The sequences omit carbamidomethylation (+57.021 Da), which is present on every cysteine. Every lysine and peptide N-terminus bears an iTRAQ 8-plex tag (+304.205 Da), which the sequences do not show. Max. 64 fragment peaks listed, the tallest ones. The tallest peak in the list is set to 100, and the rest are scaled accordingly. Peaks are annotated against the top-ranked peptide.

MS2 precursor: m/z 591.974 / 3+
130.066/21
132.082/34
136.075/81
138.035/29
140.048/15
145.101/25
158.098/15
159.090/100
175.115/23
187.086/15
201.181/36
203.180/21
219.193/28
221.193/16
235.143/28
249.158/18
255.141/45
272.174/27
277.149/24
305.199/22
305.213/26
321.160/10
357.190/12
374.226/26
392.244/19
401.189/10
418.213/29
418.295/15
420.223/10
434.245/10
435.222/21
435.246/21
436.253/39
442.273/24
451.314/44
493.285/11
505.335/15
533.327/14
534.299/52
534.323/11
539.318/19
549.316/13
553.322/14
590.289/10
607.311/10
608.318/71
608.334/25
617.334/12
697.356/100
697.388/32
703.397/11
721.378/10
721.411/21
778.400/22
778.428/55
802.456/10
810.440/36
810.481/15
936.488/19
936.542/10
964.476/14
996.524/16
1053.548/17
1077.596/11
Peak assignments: {"136.08": "Imm-Y", "158.10": "y1-NH3", "159.09": "Imm-W", "175.12": "y1", "249.16": "internal LY-CO", "255.14": "y2-NH3", "272.17": "y2", "277.15": "internal LY", "305.21": "intact tag", "357.19": "internal LGW", "392.24": "b1", "418.21": "y3-NH3", "435.25": "y3", "493.29": "b2", "534.30": "y4", "590.29": "b3-H2O", "608.32": "b3", "697.36": "y5", "703.40": "b4-H2O", "721.41": "b4", "778.43": "b5", "810.44": "y6", "964.48": "b6", "996.52": "y7", "1053.55": "y8", "1077.60": "b7"}
Candidate: STDLGWLYVYPR (very high, 99%)
Mods: only the fixed ones | Chemical formula: C77[13C]7H124N19[15N]O22 | Cleavages seen: 11 of 11 | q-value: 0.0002 | Source protein: Beta-glucosidase (Ahy_B08g091286, A0A444Y206) | Protein positions: 395-406 | Precursor neutral mass: 1772.900 Da

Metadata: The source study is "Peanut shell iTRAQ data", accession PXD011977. Source species: Arachis hypogaea. Recorded for this sample: run type: fraction series; material: shell; extract: high-pH reversed-phase peptide fraction; itraq channels: mixed treatment conditions. Digest: trypsin. Note that the instrument was TripleTOF 5600.